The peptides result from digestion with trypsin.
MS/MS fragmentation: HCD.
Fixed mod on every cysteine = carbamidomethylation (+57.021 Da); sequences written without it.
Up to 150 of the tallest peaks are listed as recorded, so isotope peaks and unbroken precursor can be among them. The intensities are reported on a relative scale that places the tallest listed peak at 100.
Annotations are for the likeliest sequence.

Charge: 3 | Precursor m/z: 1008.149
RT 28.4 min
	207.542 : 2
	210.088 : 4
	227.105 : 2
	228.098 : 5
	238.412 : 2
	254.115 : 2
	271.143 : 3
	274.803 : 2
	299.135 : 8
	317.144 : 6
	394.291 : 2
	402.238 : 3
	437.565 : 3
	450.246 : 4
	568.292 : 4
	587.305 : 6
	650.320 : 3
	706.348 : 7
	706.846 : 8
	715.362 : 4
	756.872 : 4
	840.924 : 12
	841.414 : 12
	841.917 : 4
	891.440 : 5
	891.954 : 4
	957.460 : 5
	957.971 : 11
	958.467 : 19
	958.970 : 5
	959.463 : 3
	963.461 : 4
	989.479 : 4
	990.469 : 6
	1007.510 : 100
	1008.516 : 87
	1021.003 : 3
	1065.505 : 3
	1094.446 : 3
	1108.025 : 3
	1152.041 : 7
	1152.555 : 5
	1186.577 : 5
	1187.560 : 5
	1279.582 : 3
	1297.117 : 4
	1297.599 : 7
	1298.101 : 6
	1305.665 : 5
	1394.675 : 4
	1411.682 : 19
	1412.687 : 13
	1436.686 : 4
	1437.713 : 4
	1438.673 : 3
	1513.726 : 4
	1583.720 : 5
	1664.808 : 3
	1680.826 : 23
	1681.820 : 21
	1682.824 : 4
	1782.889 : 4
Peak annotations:
450.246 y3 +FQR
587.305 y4 +H
715.362 y5 +Q
1186.577 y9
1411.682 y11 +PQ
706.348 y11^2+
756.872 y12^2+ +T
1680.826 y14 +PA
840.924 y14^2+
891.440 y15^2+ +T
1021.003 y18^2+ +STA
1108.025 y20^2+ +SS
1297.117 y24^2+
317.144 b4
650.320 b7 +IGY
1297.599 y10-17
1394.675 y11-17
228.098 b3-18
299.135 b4-18
706.846 y11^2+ M+1
1412.687 y11 M+1
1681.820 y14 M+1
1682.824 y14 M+2
Peptide: ASSAIGYASSSSTATPATPQSQQQQHFQR 90%
Modifications: none
Formula: C126H196N40O47
Share of listed intensity explained: 33%
Bonds covered: 13 of 28
Stretches of unproven order: A1-A4, G6-Y7, A8-S9, S12-A14, P16-A17, P19-Q20, S21-Q24, F27-R29